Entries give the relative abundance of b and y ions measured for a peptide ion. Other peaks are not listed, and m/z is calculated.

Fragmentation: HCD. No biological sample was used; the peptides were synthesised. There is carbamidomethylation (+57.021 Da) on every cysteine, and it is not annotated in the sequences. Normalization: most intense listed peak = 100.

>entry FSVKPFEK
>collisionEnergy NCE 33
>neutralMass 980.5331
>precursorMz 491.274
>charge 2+
# Mass Relative assignment
1 147.1128 26 y1
2 235.1077 24 b2
3 276.1554 10 y2
4 324.6894 4 y5^2
5 374.2236 7 y6^2
6 417.7396 37 y7^2
7 423.2238 8 y3
8 462.2711 2 b4
9 520.2766 100 y4
10 559.3239 4 b5
11 648.3715 42 y5
12 706.3923 5 b6
13 747.4399 27 y6
14 834.4720 38 y7
END

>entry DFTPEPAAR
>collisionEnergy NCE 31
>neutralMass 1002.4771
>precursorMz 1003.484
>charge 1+
# Mass Relative assignment
1 175.1190 26 y1
2 246.1561 4 y2
3 263.1026 4 b2
4 364.1503 5 b3
5 414.2459 93 y4
6 640.3413 15 y6
7 741.3890 5 y7
8 888.4574 100 y8
END

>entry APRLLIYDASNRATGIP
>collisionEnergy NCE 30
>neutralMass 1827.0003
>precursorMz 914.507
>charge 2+
# Mass Relative assignment
1 830.4625 20 y15^2
2 878.9888 40 y16^2
3 886.4741 100 y9
4 942.5407 100 b8
END

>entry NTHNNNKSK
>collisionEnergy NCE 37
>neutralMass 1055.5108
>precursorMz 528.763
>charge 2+
# Mass Relative assignment
1 147.1128 61 y1
2 216.0979 14 b2
3 234.1035 3 b4^2
4 234.1448 100 y2
5 291.1250 28 b5^2
6 353.1568 27 b3
7 362.2398 16 y3
8 421.2174 94 y7^2
9 455.7099 5 b8^2
10 467.1997 18 b4
11 471.7412 22 y8^2
12 476.2827 11 y4
13 581.2427 16 b5
14 590.3256 25 y5
15 695.2856 15 b6
16 704.3686 79 y6
17 841.4275 39 y7
18 910.4126 3 b8
19 942.4752 2 y8
END

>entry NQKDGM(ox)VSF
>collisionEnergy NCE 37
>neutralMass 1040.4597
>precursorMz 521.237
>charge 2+
# Mass Relative assignment
1 166.0863 100 y1
2 243.1088 26 b2
3 253.1183 68 y2
4 345.6474 9 b6^2
5 352.1867 2 y3
6 371.2037 4 b3
7 486.2307 6 b4
8 543.2521 10 b5
9 690.2875 29 b6
10 789.3560 4 b7
11 799.3655 7 y7
END